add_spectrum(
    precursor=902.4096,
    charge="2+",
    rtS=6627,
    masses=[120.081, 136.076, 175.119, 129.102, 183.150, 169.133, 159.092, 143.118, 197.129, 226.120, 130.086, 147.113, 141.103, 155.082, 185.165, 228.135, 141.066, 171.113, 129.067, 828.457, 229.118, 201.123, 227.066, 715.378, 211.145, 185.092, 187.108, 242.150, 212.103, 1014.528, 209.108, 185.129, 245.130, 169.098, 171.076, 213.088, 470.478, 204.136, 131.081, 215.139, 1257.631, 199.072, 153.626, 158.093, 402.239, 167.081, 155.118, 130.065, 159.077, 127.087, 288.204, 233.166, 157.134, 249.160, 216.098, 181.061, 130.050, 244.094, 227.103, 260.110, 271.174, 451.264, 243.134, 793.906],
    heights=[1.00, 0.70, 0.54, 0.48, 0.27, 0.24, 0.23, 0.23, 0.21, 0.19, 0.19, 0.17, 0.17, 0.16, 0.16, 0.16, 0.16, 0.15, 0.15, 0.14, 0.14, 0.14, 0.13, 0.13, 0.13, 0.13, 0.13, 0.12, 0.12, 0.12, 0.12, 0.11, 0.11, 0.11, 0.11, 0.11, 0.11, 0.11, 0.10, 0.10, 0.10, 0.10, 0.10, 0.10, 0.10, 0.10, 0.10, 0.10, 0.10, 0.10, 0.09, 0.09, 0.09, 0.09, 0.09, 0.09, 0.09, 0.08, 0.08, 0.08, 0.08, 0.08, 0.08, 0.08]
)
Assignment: ASEDGSGADWLYTYLR
ID confidence: high
PTMs: none; Calculated mass: 1802.8111 Da; Precursor error: -3.6 ppm; Intensity explained: 28%; Bonds covered: 8 of 15; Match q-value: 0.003; Neutral mass: 1802.805 Da; Residues the ladder does not order: A1-S2, E3-S6, G7-D9, Y12-T13
Labelled peaks: a2 (131.081), Imm-Y (136.076), b2-18 (141.066), y1-17 (158.093), b2 (159.077), Imm-W (159.092), y1 (175.119), internal-SGA (216.098), internal-GAD (244.094), y2-17 (271.174), y2 (288.204), y3 (451.264), y5 (715.378), y6 (828.457), y7 (1014.528), y10 (1257.631)

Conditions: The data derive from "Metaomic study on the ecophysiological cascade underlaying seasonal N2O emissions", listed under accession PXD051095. For digestion, trypsin was used. Fragmentation by HCD; spectra measured on Q Exactive Plus.